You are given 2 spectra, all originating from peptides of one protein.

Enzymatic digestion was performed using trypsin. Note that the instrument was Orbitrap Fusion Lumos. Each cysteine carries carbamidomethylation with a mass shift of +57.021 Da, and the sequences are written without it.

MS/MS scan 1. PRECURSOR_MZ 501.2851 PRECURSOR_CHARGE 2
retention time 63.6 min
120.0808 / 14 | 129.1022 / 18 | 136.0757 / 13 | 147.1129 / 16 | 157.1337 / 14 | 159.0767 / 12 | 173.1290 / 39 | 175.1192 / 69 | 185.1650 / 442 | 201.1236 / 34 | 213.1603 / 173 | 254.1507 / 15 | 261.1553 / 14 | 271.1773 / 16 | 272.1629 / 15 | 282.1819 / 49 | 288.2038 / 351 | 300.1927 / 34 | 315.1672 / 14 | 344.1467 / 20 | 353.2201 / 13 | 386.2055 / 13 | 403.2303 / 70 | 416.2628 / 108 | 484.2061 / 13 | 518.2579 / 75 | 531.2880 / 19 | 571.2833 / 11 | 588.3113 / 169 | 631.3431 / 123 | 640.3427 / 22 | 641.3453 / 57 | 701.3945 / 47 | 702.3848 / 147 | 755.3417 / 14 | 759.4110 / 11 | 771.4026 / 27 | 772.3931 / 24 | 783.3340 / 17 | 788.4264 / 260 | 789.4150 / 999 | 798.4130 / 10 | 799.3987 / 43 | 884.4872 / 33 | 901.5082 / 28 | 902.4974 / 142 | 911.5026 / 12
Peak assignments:
ion	m/z
y1 +R	175.1192
y2 +I	288.2038
y3 +D	403.2303
y4 +D	518.2579
y5 +I	631.3431
y6 +A	702.3848
y7 +S	789.4150
y8 +L	902.4974
b2 +VL	213.1603
b3 +S	300.1927
y2-NH3	271.1773
y3-NH3	386.2055
y7-H2O	771.4026
y7-NH3	772.3931
y8-H2O	884.4872
b3-H2O	282.1819
b4-H2O	353.2201
a2	185.1650
int SA	159.0767
int LS-CO	173.1290
int LS	201.1236
int LSA-H2O	254.1507
int LSA	272.1629
int IDD	344.1467
Best match: VLSAIDDIR, probability 0.99
Further peaks fit a co-eluting peptide: VLSIGDGIAR/2 at m/z 500.79, with y4 416.2628, y5 531.2880, y6 588.3113, y7 701.3945, y8 788.4264, y9 901.5082

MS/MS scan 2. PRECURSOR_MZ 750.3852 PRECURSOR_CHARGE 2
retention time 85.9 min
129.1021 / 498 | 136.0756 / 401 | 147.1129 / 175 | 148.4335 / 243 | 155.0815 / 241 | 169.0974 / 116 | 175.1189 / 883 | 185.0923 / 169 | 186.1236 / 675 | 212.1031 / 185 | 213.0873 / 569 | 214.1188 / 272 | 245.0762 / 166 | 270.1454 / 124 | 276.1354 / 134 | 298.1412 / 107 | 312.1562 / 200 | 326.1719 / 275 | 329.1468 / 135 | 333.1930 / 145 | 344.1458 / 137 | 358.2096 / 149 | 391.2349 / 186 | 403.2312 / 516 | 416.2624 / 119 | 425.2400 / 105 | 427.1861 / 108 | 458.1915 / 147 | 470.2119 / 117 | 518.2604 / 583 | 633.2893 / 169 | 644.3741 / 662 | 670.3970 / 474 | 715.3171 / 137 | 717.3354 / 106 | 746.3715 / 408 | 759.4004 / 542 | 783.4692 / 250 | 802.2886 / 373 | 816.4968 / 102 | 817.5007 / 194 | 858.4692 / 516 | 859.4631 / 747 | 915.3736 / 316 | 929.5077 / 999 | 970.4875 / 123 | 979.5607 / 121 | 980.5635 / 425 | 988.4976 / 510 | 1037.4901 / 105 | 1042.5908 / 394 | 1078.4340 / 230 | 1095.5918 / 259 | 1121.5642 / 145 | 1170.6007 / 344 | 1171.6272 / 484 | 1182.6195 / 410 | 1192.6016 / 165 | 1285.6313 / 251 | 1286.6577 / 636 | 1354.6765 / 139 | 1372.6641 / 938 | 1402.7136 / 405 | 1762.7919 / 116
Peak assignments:
ion	m/z
y1 +R	175.1189
y3 +QL	416.2624
y5 +VE	644.3741
y6 +D	759.4004
y7 +V	858.4692
y8 +A	929.5077
y9 +L	1042.5908
y10 +E	1171.6272
y11 +D	1286.6577
b2 +NV	214.1188
b3 +D	329.1468
b4 +E	458.1915
a2	186.1236
int VDE	344.1458
Best match: NVDELAVDVEQLR, probability 0.99
Further peaks fit a co-eluting peptide: AGFFYLGCDCYK/2 at m/z 750.82, with y1 147.1129, b3 276.1354, y6 802.2886, y7 915.3736, y8 1078.4340

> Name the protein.
Fibrous sheath-interacting protein 2 (g.27574, A0A1B6EJS3, Cuerna arida).

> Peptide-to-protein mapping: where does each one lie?
VLSAIDDIR (461-469), NVDELAVDVEQLR (517-529).

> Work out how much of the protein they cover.
22/675 residues (3%).